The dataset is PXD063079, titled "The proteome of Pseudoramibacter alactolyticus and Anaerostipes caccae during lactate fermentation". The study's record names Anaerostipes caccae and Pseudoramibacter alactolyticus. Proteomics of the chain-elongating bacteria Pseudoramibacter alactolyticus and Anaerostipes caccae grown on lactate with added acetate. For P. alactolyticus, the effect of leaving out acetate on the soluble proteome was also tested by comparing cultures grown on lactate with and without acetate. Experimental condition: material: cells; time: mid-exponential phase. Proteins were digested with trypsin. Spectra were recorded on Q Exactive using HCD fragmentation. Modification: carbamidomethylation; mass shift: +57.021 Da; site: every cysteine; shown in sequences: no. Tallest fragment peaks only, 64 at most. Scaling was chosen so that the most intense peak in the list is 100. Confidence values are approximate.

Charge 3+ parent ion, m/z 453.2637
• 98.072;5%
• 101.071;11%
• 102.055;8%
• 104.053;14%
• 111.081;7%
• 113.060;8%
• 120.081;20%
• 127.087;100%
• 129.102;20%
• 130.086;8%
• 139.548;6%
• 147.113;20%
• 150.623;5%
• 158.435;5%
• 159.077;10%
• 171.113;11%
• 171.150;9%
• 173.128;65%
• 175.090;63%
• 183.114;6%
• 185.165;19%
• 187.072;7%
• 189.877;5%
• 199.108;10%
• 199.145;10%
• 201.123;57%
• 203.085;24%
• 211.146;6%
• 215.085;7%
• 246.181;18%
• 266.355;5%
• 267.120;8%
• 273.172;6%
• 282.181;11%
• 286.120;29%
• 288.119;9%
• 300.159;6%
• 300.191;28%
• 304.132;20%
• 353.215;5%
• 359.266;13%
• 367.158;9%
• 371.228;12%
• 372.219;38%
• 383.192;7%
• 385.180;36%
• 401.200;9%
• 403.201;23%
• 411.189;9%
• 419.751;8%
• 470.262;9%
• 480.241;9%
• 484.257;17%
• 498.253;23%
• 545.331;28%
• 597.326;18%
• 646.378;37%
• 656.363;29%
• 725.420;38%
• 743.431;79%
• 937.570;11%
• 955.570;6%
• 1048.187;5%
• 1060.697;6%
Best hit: AMTVVLPTGEIVK
ID confidence: secure
PTMs: none; Share of listed intensity explained: 69%; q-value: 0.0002; Stretches of unproven order: A1-M2, V5-L6, G9-E10
Annotated peaks: Imm-E 102.055 | Imm-M 104.053 | y1-H2O 129.102 | y1-NH3 130.086 | y1 147.113 | internal TG 159.077 | internal PT-CO 171.113 | internal VV-CO 171.150 | internal TV-CO 173.128 | a2 175.090 | internal TV-H2O 183.114 | internal GE 187.072 | internal PT 199.108 | internal VV 199.145 | internal TV 201.123 | b2 203.085 | internal LP 211.146 | y2 246.181 | y5²⁺ 273.172 | internal TVV-H2O 282.181 | b3-H2O 286.120 | internal TGE 288.119 | internal TVV 300.191 | b3 304.132 | y3 359.266 | y7²⁺ 372.219 | b4 403.201 | y8-H2O²⁺ 419.751 | b5-H2O 484.257 | internal PTGEI 498.253 | y5 545.331 | internal PTGEIV 597.326 | y6 646.378 | y7-H2O 725.420 | y7 743.431 | y9-H2O 937.570